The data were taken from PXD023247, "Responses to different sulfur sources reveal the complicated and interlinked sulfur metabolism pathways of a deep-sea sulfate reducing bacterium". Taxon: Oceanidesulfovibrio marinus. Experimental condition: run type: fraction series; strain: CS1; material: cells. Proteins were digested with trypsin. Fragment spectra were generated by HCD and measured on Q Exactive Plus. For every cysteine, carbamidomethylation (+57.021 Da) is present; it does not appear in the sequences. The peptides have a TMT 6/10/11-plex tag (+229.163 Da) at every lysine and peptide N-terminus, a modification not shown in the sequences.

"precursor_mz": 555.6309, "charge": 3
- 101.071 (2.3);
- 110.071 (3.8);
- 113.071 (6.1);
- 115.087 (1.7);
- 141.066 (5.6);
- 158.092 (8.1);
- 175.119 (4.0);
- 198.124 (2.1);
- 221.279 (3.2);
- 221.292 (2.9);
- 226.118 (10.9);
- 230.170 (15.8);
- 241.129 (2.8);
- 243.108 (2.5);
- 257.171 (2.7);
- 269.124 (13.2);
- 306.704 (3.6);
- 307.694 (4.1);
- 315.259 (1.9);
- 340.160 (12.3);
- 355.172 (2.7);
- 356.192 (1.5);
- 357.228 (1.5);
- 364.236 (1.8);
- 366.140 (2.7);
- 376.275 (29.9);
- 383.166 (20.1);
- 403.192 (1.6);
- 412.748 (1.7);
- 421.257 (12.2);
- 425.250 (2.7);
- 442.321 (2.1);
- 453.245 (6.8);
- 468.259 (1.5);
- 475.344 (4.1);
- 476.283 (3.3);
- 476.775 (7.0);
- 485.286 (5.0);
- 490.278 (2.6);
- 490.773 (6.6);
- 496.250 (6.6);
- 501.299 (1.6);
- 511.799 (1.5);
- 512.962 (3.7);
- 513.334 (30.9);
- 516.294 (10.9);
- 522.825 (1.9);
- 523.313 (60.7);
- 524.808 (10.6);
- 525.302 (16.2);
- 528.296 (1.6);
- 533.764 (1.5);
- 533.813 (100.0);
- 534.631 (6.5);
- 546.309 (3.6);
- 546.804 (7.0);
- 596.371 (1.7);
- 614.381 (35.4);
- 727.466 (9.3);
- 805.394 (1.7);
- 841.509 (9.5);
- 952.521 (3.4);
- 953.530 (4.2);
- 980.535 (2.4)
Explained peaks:
| m/z | ion |
|---|---|
| 376.275 | y1 +K |
| 475.344 | y2 +V |
| 306.704 | y3++ +H |
| 357.228 | y4++ +T |
| 805.394 | b5 |
| 110.071 | immonium H |
| 230.170 | cleaved tag |
Putative peptide: M[+15.9949]DEAIM[+15.9949]THVK [0.90]
Calculated monoisotopic mass: 1663.8679 Da
Mass error: +1.8 ppm
Neutral mass: 1663.871 Da
Stretches of unproven order: M1-I5